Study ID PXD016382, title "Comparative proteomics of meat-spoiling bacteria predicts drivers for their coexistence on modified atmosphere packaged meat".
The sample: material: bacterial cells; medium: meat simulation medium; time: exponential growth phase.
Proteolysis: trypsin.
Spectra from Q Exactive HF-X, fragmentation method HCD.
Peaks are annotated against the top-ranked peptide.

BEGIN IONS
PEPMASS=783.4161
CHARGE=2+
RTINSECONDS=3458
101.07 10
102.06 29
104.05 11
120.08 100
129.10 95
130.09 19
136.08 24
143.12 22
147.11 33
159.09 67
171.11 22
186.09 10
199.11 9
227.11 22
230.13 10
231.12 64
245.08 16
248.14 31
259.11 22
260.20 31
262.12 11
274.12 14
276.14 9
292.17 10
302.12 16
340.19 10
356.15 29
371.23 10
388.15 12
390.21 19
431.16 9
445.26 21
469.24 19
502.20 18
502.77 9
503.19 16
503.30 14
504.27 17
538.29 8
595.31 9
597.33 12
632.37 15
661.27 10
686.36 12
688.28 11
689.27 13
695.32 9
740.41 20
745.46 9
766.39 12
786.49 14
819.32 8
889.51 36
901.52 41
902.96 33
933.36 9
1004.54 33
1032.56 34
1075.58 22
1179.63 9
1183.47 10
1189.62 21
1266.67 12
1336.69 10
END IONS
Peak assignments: imm. Q (101.07); imm. E (102.06); imm. M (104.05); imm. F (120.08); a2 (143.12); b2 (171.11); y3 (390.21); y4 (503.30); y7 (786.49); y8 (901.52); y9 (1032.56); y10 (1179.63); y11 (1266.67)
Candidates, best first:
1. GLESFMN(deam)GLIISQR	99%
Modifications: deamidation on N7 | Error: +16.4 ppm | Bonds covered: 8 of 13 | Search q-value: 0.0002 | Stretches of unproven order: G1-L2, G8-I10, S12-R14